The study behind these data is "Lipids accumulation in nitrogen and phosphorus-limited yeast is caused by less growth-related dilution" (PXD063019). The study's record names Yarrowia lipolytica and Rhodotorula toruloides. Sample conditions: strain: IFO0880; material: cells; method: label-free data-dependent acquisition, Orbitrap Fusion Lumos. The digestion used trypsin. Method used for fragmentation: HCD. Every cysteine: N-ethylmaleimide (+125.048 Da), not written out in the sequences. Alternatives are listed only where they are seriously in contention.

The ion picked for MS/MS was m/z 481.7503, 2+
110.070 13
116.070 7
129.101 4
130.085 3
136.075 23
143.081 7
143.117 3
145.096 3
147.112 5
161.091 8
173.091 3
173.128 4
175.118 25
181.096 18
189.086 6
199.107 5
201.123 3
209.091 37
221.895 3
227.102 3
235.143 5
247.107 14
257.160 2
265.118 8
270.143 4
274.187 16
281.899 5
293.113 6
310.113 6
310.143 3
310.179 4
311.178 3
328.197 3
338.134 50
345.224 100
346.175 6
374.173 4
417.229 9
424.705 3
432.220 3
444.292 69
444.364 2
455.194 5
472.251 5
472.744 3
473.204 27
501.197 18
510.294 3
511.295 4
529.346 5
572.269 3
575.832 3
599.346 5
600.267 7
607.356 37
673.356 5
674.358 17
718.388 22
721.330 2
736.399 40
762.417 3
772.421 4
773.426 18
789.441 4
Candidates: {"EPEYVAVR": "very strong"}
Modifications: none | Chemical formula: C43H67N11O14 | Calculated monoisotopic mass: 961.4869 Da | Mass error: -0.9 ppm | Share of listed intensity explained: 65% | Bond coverage: 7 of 7 | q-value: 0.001 | Measured neutral mass: 961.486 Da
Annotated peaks:
110.070 13 unknown
116.070 7 unknown
129.101 4 unknown
130.085 3 unknown
136.075 23 Imm-Y
143.081 7 unknown
143.117 3 unknown
145.096 3 unknown
147.112 5 unknown
161.091 8 unknown
173.091 3 unknown
173.128 4 unknown
175.118 25 y1
181.096 18 unknown
189.086 6 unknown
199.107 5 a2
201.123 3 unknown
209.091 37 b2-18
221.895 3 unknown
227.102 3 b2
235.143 5 unknown
247.107 14 unknown
257.160 2 y2-17
265.118 8 int. EY-28
270.143 4 unknown
274.187 16 y2
281.899 5 unknown
293.113 6 int. EY
310.113 6 unknown
310.143 3 unknown
310.179 4 unknown
311.178 3 unknown
328.197 3 y3-17
338.134 50 b3-18
345.224 100 y3
346.175 6 unknown
374.173 4 unknown
417.229 9 y7^2
424.705 3 unknown
432.220 3 unknown
444.292 69 y4
444.364 2 unknown
455.194 5 unknown
472.251 5 unknown
472.744 3 p-18^2
473.204 27 unknown
501.197 18 b4-18
510.294 3 unknown
511.295 4 unknown
529.346 5 unknown
572.269 3 unknown
575.832 3 unknown
599.346 5 unknown
600.267 7 b5-18
607.356 37 y5
673.356 5 unknown
674.358 17 unknown
718.388 22 y6-18
721.330 2 unknown
736.399 40 y6
762.417 3 unknown
772.421 4 unknown
773.426 18 unknown
789.441 4 unknown